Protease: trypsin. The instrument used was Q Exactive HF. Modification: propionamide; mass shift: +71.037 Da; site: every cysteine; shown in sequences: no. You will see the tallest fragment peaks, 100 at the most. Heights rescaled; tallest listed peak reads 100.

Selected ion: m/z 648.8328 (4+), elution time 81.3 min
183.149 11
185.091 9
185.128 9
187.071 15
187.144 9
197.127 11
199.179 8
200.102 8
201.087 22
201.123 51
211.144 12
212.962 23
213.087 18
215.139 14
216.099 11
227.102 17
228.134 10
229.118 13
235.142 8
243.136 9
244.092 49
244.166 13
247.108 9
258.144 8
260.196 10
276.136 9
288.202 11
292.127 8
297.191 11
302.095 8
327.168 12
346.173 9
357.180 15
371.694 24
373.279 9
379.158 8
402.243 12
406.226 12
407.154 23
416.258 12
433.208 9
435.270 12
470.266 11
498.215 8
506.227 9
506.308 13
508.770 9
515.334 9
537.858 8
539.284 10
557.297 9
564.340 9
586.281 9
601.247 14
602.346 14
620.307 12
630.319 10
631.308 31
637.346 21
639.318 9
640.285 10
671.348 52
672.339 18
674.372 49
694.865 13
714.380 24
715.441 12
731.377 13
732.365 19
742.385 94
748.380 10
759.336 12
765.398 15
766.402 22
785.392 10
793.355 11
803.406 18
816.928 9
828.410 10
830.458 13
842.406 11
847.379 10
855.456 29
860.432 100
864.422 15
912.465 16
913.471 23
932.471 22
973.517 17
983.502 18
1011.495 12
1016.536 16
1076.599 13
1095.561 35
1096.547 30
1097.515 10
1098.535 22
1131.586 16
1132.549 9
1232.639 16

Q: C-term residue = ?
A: Residue: lysine (K).

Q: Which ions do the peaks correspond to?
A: {"y2": 260.196, "y3": 373.279, "y3 2+": 187.144, "y6": 674.372, "y7": 803.406, "y8": 860.432, "y9": 973.517, "y11": 1131.586, "y12": 1232.639, "b4": 470.266, "b5": 557.297, "b6": 671.348, "b7": 742.385, "b7 2+": 371.694, "b8": 855.456, "b10": 1098.535, "b11 2+": 631.308, "b13 2+": 731.377, "y7-H2O": 785.392, "b5-H2O": 539.284, "b6-H2O 2+": 327.168, "b12-NH3 2+": 672.339, "internal GEG": 244.092, "internal VTG": 258.144, "internal GED": 302.095, "internal DQY": 407.154, "internal DQYV": 506.227}

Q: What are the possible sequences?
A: RAEISNAIDQYVTGTIGEGEDLIK
Conf.: almost certain, 99%

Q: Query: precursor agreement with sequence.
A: Theoretical m/z 648.8342; mass error -2.2 ppm.